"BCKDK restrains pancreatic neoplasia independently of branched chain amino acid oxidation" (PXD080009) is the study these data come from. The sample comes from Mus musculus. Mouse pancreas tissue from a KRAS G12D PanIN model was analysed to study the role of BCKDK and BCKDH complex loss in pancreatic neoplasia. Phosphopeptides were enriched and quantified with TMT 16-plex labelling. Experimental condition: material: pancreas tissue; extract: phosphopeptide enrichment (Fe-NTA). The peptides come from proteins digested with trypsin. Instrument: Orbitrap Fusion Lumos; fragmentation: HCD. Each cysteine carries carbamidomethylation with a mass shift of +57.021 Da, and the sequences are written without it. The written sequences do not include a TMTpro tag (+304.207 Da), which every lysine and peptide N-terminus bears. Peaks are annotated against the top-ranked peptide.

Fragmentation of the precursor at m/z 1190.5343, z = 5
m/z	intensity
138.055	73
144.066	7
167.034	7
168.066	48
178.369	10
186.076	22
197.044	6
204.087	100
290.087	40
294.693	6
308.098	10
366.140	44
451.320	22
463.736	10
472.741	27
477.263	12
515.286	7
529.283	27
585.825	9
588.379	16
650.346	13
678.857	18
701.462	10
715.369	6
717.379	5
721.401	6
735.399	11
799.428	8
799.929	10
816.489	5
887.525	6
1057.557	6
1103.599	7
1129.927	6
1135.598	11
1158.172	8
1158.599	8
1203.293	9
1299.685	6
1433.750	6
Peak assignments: HexNAc fragment (138.055), HexNAc fragment (144.066), HexNAc-2H2O (168.066), HexNAc-H2O (186.076), HexNAc (204.087), NeuGc-H2O (290.087), y2^2 (294.693), NeuGc (308.098), HexHexNAc (366.140), y1 (451.320), b6-H2O^2 (463.736), b6^2 (472.741), b2 (477.263), b7^2 (529.283), b8^2 (585.825), y2 (588.379), b9^2 (650.346), b10^2 (678.857), y3 (701.462), b4 (715.369), y10^2 (717.379), b11^2 (735.399), b12^2 (799.428), b12^2 iso1 (799.929), y4 (816.489), y5 (887.525), b7 (1057.557), y7 (1103.599), Y0^3 (1135.598), Y1^3 (1203.293), b9 (1299.685), y10 (1433.750)
Sequence: GDTHTQILEGLQFN(HexNAc4Hex5NeuGc3)LTQTSEADIHK [90%]
Modified residues: an N-glycan of composition HexNAc4Hex5NeuGc3 on N14
Formula: C231[13C]14H393N43[15N]4O121
Precursor error: -0.7 ppm
Bonds covered: 16 of 24
Observed mass: 5947.635 Da
Order not shown by the fragments: G1-D2, T3-H4, T5-Q6, F13-L15, T16-T18, S19-E20